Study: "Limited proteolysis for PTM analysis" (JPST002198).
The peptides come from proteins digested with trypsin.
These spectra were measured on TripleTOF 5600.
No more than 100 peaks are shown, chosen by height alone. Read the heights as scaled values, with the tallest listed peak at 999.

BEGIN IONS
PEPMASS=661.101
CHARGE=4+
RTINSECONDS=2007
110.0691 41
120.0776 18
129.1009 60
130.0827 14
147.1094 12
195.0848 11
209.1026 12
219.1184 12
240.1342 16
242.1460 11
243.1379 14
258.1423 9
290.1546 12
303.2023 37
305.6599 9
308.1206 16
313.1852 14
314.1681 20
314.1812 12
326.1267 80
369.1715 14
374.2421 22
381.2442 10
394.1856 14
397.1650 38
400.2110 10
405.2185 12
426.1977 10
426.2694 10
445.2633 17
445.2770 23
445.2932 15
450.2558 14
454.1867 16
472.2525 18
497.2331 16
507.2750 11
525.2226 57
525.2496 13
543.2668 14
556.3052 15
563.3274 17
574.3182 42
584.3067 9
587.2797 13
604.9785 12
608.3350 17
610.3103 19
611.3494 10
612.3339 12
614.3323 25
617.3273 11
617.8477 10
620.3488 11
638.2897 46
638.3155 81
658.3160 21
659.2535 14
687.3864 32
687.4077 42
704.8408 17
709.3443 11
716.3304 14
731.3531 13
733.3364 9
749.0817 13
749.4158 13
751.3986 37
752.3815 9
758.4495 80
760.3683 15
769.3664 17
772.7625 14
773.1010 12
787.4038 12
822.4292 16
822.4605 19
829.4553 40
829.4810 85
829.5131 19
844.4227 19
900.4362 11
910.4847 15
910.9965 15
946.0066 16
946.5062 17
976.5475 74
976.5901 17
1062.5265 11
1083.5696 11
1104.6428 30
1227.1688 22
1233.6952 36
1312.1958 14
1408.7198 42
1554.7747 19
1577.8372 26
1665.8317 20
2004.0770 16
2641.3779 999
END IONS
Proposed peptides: {"MGHAGAIIAGGKGTADEKFAALEAAGVK": "99%"}
Molecular formula: C115H189N33O36S
Calculated mass: 2640.3694 Da
Explained intensity: 71%
Bond coverage: 19 of 27
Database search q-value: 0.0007
Taxon: Escherichia coli
Observed mass: 2640.375 Da
Order taken from the database: M1-G2, G10-K12, G13-D16, G26-K28
Fragment assignments: 303.20 y3 | 374.24 y4 | 445.28 y5 | 574.32 y6 | 687.41 y7 | 758.45 y8 | 829.48 y9 | 976.55 y10 | 1104.64 y11 | 1233.70 y12 | 1577.84 y16 | 910.48 y19^2 | 946.01 y20^2 | 2004.08 y21 | 749.08 y24^3 | 772.76 y25^3 | 1227.17 y26^2 | 326.13 b3 | 397.17 b4 | 454.19 b5 | 525.22 b6 | 638.32 b7 | 751.40 b8 | 822.43 b9 | 1408.72 b16 | 704.84 b16^2 | 769.37 b17^2 | 1665.83 b18 | 604.98 b19^3 | 556.31 y6-H2O | 608.34 y12-H2O^2 | 752.38 y15-NH3^2 | 308.12 b3-H2O | 760.37 b17-H2O^2 | 369.17 a4 | 497.23 a6 | 2641.38 prec | 314.18 internal-AGGK | 110.07 imm. H | 749.42 y24^3 13C | 773.10 y25^3 13C | 946.51 y20^2 13C